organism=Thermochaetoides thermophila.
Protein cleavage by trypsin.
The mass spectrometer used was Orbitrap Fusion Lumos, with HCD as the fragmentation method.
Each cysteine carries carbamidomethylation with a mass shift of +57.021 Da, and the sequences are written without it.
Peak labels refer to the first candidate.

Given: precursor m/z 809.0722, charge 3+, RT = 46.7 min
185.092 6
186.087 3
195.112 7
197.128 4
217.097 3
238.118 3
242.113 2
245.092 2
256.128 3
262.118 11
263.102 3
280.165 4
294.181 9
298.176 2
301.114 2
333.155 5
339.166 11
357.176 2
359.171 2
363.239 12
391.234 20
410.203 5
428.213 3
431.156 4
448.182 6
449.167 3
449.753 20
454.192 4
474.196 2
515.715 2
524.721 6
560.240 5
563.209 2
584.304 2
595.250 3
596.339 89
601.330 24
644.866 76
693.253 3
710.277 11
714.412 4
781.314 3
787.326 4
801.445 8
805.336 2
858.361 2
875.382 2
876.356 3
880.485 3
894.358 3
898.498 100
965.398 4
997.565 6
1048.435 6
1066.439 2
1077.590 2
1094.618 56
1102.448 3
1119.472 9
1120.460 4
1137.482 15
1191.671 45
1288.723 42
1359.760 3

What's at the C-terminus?
That is arginine (R).

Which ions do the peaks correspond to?
y5 = 601.330 | y6 +L = 714.412 | y7 +S = 801.445 | y8 +P = 898.498 | y8 2+ = 449.753 | y9 +V = 997.565 | y10 +P = 1094.618 | y11 +P = 1191.671 | y11 2+ = 596.339 | y12 +P = 1288.723 | y12 2+ = 644.866 | y13 +A = 1359.760 | b2 +FN = 262.118 | b3 +A = 333.155 | b4 +D = 448.182 | b5 +F = 595.250 | b6 +D = 710.277 | b8 +PS = 894.358 | b9 +A = 965.398 | b10 +T = 1066.439 | b11 +A = 1137.482 | y5-NH3 = 584.304 | y8-H2O = 880.485 | y10-NH3 = 1077.590 | b2-NH3 = 245.092 | b4-NH3 = 431.156 | b6-NH3 = 693.253 | b8-H2O = 876.356 | b10-H2O = 1048.435 | b11-H2O = 1119.472 | b11-NH3 = 1120.460 | PS internal = 185.092 | NA internal = 186.087 | PP internal = 195.112 | PV internal = 197.128 | PSA-H2O internal = 238.118 | PSA internal = 256.128 | DF internal = 263.102 | PSL-H2O internal = 280.165 | PPV internal = 294.181 | PSL internal = 298.176 | NAD internal = 301.114 | PSAT internal = 357.176 | PPPV internal = 391.234 | PSATA internal = 428.213 | ADFD internal = 449.167

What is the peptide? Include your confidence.
- FNADFDPSATAPPPVPSLPSIER: 99%